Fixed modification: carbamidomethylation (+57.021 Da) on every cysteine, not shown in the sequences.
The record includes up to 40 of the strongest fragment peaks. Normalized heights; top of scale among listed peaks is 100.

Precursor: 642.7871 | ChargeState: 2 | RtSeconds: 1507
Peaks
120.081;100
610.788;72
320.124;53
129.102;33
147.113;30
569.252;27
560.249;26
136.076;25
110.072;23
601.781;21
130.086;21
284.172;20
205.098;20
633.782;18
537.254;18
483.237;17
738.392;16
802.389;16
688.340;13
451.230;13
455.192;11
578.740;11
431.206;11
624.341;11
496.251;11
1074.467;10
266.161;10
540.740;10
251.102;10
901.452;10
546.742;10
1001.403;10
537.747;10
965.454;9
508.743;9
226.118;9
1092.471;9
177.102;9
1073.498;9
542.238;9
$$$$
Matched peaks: immonium H (110.07), immonium F (120.08), y1-H2O (129.10), y1-NH3 (130.09), immonium Y (136.08), y1 (147.11), a2 (177.10), b2 (205.10), y2-H2O (266.16), y2 (284.17), b3 (320.12), y3 (431.21), y7-CH4SO(2+) (451.23), y7(2+) (483.24), y4-CH4SO (496.25), y8-CH4SO(2+) (508.74), y9-CH4SO(2+) (537.25), y8(2+) (540.74), y4-H2O (542.24), y4 (560.25), y9(2+) (569.25), parent-CH4SO(2+) (610.79), parent-H2O(2+) (633.78), y5 (688.34), y6-CH4SO (738.39), y6 (802.39), y7-CH4SO (901.45), y7 (965.45), b8 (1001.40), y9-CH4SO (1073.50), b9-CH4SO (1074.47)
Plausible peptides:
#1 FGDYNKEM[Oxidation]HK	very strong, 99%
Mods: oxidation on M8
Elemental formula: C56H81N15O18S
Theoretical neutral mass: 1283.5605 Da
Precursor mass error: -0.6 ppm
Protein: Ezrin (Ezr, P26040)
Precursor neutral mass: 1283.560 Da
Residues the ladder does not order: none

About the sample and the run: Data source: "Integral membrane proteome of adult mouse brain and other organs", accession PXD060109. The sample under study is from Mus musculus. Conditions of this sample: genotype: wild type; material: kidney; extract: integral membrane fraction (carbonate-extracted); time: adult. Proteins were cut into peptides with trypsin.